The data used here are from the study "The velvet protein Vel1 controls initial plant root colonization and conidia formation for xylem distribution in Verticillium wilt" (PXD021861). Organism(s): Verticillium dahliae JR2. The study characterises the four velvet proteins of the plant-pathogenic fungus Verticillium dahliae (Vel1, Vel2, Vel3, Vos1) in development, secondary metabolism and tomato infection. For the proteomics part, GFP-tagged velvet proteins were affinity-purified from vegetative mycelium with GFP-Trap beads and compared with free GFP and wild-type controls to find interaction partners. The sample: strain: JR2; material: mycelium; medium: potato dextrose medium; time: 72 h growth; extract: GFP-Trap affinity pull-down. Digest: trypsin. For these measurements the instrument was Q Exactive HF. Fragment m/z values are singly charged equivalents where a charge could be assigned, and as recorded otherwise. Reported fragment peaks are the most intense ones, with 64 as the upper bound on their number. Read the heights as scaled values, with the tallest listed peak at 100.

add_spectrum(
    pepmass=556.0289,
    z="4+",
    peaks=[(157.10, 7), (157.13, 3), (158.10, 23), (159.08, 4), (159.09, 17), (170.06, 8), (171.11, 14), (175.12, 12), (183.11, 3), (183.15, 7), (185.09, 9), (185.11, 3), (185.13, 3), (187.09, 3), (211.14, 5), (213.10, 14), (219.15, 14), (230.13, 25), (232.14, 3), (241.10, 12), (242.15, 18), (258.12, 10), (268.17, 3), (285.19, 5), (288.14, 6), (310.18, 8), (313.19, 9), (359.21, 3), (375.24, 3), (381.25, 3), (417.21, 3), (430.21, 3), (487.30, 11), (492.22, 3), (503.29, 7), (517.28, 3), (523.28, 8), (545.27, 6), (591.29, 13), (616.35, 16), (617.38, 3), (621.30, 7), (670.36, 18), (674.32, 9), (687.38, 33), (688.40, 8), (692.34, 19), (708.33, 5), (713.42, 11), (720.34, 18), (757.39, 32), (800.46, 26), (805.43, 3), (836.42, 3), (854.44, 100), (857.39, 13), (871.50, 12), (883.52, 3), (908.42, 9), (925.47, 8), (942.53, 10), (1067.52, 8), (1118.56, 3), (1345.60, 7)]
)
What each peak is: y6 (720.34); a2 (219.15); y5 (591.29); y7 (857.39); y1 (175.12); y9 (1067.52); y4 (492.22); y2 (232.14)
First choice: FVYRPEAGYAPIHEVMEGR - 0.90
Chemical formula: C101H149N27O28S
Error: +3.5 ppm
Explained intensity: 12%
Bonds covered: 7 of 18
Measured neutral mass: 2220.086 Da